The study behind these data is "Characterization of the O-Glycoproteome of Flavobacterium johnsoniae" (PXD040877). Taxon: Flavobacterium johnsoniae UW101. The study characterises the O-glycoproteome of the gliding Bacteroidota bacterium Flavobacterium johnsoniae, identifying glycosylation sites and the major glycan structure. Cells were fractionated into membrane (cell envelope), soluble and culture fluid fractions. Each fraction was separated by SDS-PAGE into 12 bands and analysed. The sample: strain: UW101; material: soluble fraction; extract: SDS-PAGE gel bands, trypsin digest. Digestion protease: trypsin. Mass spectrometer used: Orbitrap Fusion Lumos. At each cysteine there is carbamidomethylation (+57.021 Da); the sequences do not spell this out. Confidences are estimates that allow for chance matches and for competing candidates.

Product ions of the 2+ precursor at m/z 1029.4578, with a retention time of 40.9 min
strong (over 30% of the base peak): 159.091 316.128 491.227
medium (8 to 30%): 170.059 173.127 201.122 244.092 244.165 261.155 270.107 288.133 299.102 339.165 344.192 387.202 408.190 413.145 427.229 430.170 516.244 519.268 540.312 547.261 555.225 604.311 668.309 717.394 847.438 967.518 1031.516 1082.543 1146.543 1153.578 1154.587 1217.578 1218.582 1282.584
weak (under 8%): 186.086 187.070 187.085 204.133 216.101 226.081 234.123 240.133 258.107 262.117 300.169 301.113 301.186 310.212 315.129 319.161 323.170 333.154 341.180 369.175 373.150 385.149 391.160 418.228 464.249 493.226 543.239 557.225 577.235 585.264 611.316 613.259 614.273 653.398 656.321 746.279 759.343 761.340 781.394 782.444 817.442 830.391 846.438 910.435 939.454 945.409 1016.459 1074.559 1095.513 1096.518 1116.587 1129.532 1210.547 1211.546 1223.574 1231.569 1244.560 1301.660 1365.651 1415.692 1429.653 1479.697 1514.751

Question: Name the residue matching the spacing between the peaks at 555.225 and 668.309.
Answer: A gap of 113.084 fits leucine or isoleucine (L/I), residue mass 113.084.

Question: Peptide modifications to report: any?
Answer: Yes, specifically oxidation on M14 and oxidation on M15.

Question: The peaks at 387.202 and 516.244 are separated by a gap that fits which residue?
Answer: Here the gap is 129.042, a match for glutamate (E) with its residue mass of 129.043.

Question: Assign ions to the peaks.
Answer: 204.133 [y2+ +GK], 261.155 [y3+ +G], 408.190 [y4+ +M(+15.99)], 555.225 [y5+ +M(+15.99)], 668.309 [y6+ +I], 781.394 [y7+ +L], 910.435 [y8+ +E], 1095.513 [y10+ +GQ], 1210.547 [y11+ +D], 201.122 [b2+ +SI], 387.202 [b3+ +W], 516.244 [b4+ +E], 344.192 [y4-CH4SO+], 391.160 [y4-NH3+], 491.227 [y5-CH4SO+], 604.311 [y6-CH4SO+], 717.394 [y7-CH4SO+], 846.438 [y8-CH4SO+], 1031.516 [y10-CH4SO+], 1146.543 [y11-CH4SO+], 1217.578 [y12-CH4SO+], 613.259 [b5-NH3+], 759.343 [b6-H2O+], 945.409 [b8-H2O+], 173.127 [a2+], 244.092 [int ADG], 301.113 [int DGQ], 315.129 [int GQE], 333.154 [int NFA], 430.170 [int WEN], 577.235 [int WENF], 159.091 [W immonium], 1096.518 [y10+ isotope], 1211.546 [y11+ isotope], 1218.582 [y12-CH4SO+ isotope]

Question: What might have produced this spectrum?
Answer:
* SIWENFADGQELIM(+15.99)M(+15.99)GGK: confident

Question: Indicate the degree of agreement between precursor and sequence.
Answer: The m/z should be 1029.4690 in theory, so the error is -10.9 ppm.

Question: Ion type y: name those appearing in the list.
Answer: y2, y3, y4, y5, y6, y7, y8, y10 and y11.